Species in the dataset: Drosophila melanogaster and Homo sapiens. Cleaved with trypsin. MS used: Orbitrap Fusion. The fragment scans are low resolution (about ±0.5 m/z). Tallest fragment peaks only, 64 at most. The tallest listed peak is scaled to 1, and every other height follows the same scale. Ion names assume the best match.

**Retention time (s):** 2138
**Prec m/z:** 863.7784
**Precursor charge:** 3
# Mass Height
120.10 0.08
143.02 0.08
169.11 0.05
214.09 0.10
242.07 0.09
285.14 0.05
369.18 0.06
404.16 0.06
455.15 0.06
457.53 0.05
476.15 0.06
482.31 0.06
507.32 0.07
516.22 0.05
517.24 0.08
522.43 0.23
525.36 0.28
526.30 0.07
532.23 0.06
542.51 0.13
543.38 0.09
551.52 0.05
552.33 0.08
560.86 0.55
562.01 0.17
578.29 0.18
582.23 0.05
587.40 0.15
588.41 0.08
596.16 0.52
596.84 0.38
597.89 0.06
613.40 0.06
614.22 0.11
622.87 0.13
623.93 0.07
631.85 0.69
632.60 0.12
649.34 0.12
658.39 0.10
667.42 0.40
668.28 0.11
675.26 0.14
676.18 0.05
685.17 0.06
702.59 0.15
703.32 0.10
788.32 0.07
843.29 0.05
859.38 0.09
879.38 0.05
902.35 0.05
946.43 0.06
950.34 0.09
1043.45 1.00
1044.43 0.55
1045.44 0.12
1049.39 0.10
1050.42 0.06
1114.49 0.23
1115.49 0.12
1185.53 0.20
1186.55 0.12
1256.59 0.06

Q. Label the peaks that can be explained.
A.
242.07	b(3)-H2O+
404.16	b(5)+
522.43	y(10)++
525.36	b(12)++
560.86	b(13)++
587.40	b(14)-H2O++
596.16	b(14)++
622.87	b(15)-H2O++
631.85	b(15)++
658.39	b(16)-H2O++
667.42	b(16)++
675.26	y(6)+
676.18	y(6)+ 13C
702.59	b(17)++
788.32	y(7)+
859.38	y(8)+
879.38	b(10)+
946.43	y(9)+
950.34	b(11)+
1043.45	y(10)+
1044.43	y(10)+ 13C
1049.39	b(12)+
1050.42	b(12)+ 13C
1114.49	y(11)+
1115.49	y(11)+ 13C
1185.53	y(12)+
1186.55	y(12)+ 13C
1256.59	y(13)+

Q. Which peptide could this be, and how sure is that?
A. ASTGSSSAMVAVAAAAAAAPSAILQDATK
Match confidence: high

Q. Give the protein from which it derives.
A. Enhancer of mRNA-decapping protein 4 homolog (Ge-1, Q9VKK1, Drosophila melanogaster), residues 598 to 626.